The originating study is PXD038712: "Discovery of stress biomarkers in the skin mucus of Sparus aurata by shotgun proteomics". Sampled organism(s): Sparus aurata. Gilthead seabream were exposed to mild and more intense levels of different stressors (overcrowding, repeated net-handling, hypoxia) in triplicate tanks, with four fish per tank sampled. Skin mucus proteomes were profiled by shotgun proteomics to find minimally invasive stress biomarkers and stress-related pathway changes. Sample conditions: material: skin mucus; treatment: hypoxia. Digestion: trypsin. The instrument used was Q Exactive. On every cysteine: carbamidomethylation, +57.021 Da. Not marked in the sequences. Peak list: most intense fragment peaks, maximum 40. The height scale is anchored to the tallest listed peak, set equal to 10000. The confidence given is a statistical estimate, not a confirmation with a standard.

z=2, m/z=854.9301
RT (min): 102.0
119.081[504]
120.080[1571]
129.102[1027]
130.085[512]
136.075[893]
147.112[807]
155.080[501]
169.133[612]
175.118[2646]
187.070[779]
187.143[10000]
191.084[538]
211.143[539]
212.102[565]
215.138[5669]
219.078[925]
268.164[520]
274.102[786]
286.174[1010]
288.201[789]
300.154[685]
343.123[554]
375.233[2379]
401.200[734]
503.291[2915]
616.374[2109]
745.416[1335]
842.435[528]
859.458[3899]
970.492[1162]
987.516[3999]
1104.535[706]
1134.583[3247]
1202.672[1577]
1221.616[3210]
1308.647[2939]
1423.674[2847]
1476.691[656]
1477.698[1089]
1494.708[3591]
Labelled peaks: 175.118 [y1 +R], 288.201 [y2 +I], 375.233 [y3 +S], 503.291 [y4 +Q], 616.374 [y5 +I], 745.416 [y6 +E], 859.458 [y7 +N], 987.516 [y8 +Q], 1134.583 [y9 +F], 1221.616 [y10 +S], 1308.647 [y11 +S], 1423.674 [y12 +D], 1494.708 [y13 +A], 215.138 [b2 +TL], 286.174 [b3 +A], 401.200 [b4 +D], 842.435 [y7-NH3], 970.492 [y8-NH3], 1476.691 [y13-H2O], 268.164 [b3-H2O], 187.143 [a2], 187.070 [internal AD], 274.102 [internal ADS], 300.154 [internal LAD], 120.080 [immonium F], 1477.698 [y13-H2O iso1]
Peptide call: TLADSSFQNEIQSIR
Confidence in the match: 99%
Mods: none; Molecular formula: C72H117N21O27; Error: +1.7 ppm; Backbone bonds with an ion: 13 of 14; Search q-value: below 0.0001; Protein match: FERM domain containing kindlin 3b (FERMT3, A0A671WZX9); Position in protein: 460-474; Taxon: Sparus aurata; Precursor neutral mass: 1707.846 Da; Order not shown by the fragments: T1-L2